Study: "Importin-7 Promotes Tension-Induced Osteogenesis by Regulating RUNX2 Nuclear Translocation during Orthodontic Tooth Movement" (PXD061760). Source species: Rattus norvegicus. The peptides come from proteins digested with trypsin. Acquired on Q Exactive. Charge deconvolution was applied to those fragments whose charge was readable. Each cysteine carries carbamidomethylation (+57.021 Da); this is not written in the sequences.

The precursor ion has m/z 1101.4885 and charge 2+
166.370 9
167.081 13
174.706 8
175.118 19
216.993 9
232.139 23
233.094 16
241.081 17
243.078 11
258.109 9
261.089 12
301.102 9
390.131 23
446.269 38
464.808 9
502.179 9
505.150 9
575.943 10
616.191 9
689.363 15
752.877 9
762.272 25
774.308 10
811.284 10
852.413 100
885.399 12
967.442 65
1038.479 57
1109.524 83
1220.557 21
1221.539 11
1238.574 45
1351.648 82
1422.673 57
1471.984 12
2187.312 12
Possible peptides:
  EMEENFALEAAN(+0.98)YQDTIGR (0.99)
Calculated monoisotopic mass: 2200.9583 Da; Precursor error: +1.9 ppm; Share of listed intensity explained: 74%; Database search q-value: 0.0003; From protein: Vimentin (Vim, P31000); Residues: 346-364; Protein's organism: Rattus norvegicus
Fragment annotation: y1 at 175.12, y2 at 232.14, y4 at 446.27, y7 at 852.41, y8 at 967.44, y9 at 1038.48, y10 at 1109.52, y12 at 1351.65, y13 at 1422.67, b2 at 261.09, b3 at 390.13, y11-H2O at 1220.56, y11-NH3 at 1221.54, b2-H2O at 243.08, b5-NH3 at 616.19, b6-H2O at 762.27, a2 at 233.09, internal-AAN(+0.98) at 258.11